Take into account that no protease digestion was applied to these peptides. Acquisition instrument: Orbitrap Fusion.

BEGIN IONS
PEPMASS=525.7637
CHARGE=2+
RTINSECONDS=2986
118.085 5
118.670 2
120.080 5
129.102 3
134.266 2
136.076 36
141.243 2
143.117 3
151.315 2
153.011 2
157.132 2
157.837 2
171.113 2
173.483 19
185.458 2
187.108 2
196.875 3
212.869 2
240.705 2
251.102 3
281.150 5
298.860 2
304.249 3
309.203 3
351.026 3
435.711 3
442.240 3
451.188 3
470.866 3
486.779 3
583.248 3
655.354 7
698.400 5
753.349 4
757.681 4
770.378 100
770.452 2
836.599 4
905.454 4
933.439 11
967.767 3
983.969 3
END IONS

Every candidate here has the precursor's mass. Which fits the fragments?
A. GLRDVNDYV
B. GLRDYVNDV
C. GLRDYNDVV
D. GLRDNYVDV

A, sequence GLRDVNDYV. Matched b and y ions stand at 7 for A, 4 for B, 4 for C and 4 for D.

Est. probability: 99%
Fragment annotation:
118.085 y1 +V
281.150 y2 +Y
171.113 b2 +GL
442.240 b4 +RD
655.354 b6 +VN
770.378 b7 +D
933.439 b8 +Y
309.203 b3-H2O
753.349 b7-NH3
143.117 a2
905.454 a8
136.076 immonium Y